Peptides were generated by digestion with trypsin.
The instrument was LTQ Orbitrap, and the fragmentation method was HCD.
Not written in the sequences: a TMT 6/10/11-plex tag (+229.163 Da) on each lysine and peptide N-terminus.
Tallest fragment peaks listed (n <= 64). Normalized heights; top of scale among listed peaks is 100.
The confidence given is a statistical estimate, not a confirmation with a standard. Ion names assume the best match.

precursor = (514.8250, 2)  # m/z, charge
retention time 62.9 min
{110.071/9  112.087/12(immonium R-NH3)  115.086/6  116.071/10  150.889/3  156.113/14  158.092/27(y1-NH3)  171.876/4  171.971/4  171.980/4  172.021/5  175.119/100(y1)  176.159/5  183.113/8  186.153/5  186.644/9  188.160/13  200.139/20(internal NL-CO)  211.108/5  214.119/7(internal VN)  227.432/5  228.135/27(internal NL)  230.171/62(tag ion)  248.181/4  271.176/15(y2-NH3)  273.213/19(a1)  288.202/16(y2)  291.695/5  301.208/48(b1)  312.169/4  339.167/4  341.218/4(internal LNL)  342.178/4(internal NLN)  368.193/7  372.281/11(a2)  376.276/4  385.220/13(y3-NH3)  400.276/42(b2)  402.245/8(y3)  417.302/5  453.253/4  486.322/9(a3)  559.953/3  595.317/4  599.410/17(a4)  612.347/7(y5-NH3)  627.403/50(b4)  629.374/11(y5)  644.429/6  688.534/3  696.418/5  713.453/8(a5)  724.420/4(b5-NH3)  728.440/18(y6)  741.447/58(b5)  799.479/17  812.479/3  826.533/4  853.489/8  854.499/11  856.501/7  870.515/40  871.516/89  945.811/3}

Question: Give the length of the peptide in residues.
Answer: 7 residues in total.

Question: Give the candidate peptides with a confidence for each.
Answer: AVNLNLR
How sure: 0.90